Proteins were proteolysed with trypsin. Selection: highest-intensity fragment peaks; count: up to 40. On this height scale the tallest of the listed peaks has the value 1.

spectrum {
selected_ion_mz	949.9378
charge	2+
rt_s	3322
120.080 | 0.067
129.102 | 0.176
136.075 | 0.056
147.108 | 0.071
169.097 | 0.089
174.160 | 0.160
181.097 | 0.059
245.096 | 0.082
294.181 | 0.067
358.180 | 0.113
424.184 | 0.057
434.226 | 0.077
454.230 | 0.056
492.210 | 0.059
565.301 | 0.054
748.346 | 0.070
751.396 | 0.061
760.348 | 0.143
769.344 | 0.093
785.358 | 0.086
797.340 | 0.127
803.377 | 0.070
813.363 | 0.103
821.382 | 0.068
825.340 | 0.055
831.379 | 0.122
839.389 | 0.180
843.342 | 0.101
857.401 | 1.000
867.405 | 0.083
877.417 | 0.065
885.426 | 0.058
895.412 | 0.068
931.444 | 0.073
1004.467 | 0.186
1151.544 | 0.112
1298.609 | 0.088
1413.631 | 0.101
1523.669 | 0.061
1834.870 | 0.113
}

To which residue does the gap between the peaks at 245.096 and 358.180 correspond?
It works out to 113.084, which fits leucine or isoleucine (L/I) (residue mass 113.084).

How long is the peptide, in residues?
16 residues in total.

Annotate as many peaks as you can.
{"434.226": "y(4)", "760.348": "y(7)", "857.401": "y(8)", "1004.467": "y(9)", "1151.544": "y(10)", "1298.609": "y(11)", "1413.631": "y(12)", "245.096": "b(2)", "358.180": "b(3)", "748.346": "b(6)", "895.412": "b(7)", "129.102": "y(1)-H2O", "839.389": "y(8)-H2O", "1523.669": "y(13)-H2O", "867.405": "y(15)-H2O 2+", "181.097": "b(2)-CH4SO", "294.181": "b(3)-CH4SO", "424.184": "int. PPND", "454.230": "int. PIQD", "120.080": "imm F"}

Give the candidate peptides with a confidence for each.
M[Oxidation]PIQDFFFPPNDGETK (very high)

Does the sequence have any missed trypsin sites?
No missed cleavages.

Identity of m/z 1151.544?
m/z 1151.544 is identified as y(10), representing the last 10 residues (FFPPNDGETK), charge 1+.